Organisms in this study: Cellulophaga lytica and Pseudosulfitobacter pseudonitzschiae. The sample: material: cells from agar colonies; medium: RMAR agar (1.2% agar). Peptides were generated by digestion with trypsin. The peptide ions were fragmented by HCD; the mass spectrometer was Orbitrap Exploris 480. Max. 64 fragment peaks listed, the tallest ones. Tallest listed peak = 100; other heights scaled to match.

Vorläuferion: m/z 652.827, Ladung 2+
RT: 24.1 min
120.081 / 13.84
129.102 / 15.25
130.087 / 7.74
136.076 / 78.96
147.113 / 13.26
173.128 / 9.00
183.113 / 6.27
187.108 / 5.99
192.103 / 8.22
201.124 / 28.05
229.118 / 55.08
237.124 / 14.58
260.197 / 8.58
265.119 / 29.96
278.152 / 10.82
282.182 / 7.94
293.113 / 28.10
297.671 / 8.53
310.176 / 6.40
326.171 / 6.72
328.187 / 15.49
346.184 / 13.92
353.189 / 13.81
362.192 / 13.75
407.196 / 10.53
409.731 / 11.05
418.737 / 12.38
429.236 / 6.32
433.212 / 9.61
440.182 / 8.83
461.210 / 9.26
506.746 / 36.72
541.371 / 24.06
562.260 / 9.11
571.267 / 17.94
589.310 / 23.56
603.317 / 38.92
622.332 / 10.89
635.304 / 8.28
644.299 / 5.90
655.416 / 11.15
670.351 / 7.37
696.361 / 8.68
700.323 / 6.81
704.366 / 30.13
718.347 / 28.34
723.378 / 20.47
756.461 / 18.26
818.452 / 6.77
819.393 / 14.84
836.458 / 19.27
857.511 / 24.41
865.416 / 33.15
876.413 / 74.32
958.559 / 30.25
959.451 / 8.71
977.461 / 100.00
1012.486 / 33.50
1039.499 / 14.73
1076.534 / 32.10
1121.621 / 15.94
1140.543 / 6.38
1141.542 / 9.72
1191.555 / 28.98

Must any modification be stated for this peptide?
No modification to report.

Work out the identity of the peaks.
| m/z | ion |
|---|---|
| 147.11 | y1 +K |
| 278.15 | y2 +M |
| 407.20 | y3 +E |
| 603.32 | y5 +PV |
| 704.37 | y6 +T |
| 819.39 | y7 +D |
| 876.41 | y8 +G |
| 977.46 | y9 +T |
| 1076.53 | y10 +V |
| 1191.56 | y11 +D |
| 229.12 | b2 +ID |
| 328.19 | b3 +V |
| 429.24 | b4 +T |
| 129.10 | y1-18 |
| 130.09 | y1-17 |
| 959.45 | y9-18 |
| 310.18 | b3-18 |
| 201.12 | a2 |
| 326.17 | int(PVE) |

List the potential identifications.
#1 IDVTGDTPVEMK	0.99